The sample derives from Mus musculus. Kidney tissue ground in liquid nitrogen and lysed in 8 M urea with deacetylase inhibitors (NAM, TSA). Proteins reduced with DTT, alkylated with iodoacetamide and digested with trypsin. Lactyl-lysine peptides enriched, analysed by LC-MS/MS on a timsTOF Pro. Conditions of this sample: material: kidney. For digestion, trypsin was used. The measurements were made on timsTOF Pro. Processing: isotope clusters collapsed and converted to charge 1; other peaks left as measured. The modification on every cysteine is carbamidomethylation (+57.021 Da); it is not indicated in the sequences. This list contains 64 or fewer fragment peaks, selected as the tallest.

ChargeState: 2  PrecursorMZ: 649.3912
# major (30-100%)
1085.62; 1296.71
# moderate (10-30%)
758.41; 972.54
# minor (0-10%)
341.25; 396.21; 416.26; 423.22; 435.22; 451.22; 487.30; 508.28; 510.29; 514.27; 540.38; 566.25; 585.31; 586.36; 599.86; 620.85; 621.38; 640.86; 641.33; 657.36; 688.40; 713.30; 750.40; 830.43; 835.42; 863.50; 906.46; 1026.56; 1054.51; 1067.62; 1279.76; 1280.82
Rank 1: VILK(hib)TFSLYK (0.90)
Precursor mass error: -1.1 ppm
Explained intensity: 40%
Cleavages seen: 6 of 9
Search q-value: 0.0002
Source protein: Cytochrome b-245 chaperone 1 (Cybc1, Q3TYS2)
Species: Mus musculus
Precursor neutral mass: 1296.768 Da
What each peak is: y4 at 510.29, y5 at 657.36, y6 at 758.41, y7 at 972.54, y8 at 1085.62, y9++ at 599.86, b4 at 540.38, y8-H2O at 1067.62